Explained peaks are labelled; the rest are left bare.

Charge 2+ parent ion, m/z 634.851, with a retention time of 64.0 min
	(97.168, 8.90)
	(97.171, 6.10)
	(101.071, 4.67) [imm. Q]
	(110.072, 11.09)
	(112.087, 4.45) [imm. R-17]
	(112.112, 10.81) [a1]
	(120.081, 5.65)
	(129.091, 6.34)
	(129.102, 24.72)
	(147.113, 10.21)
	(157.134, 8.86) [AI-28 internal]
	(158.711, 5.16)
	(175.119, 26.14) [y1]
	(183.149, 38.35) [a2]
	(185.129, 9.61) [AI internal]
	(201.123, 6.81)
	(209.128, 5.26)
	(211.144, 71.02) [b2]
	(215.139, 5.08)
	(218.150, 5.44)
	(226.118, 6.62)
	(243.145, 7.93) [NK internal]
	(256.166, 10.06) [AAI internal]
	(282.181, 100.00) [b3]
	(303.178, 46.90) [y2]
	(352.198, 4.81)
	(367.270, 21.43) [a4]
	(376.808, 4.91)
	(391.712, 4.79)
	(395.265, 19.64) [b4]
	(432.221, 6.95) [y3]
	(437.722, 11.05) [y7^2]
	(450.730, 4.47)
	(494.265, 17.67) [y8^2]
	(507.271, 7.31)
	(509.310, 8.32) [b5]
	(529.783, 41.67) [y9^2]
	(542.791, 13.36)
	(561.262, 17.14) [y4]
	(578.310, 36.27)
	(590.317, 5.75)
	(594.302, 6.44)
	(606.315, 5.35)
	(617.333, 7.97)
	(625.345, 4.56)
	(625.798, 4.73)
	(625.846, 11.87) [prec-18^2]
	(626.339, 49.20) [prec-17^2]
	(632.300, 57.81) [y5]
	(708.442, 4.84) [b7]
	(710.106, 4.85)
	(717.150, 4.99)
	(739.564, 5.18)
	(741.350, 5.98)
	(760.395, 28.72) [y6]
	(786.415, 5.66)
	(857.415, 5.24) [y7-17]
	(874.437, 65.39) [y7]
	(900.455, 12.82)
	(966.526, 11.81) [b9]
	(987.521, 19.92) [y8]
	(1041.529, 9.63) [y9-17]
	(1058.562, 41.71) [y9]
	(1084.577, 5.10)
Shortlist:
1) (+26)-LAAINKAEEQR 55%
2) something unlisted 45%
Neutral mass: 1267.687 Da

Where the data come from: The sample was obtained from Drosophila melanogaster. Conditions of this sample: strain: S2R+; material: cells; genotype: control knockdown (lacZ dsRNA). Peptides were produced with trypsin as the protease. Tandem mass spectra were obtained on Q Exactive Plus by means of HCD fragmentation.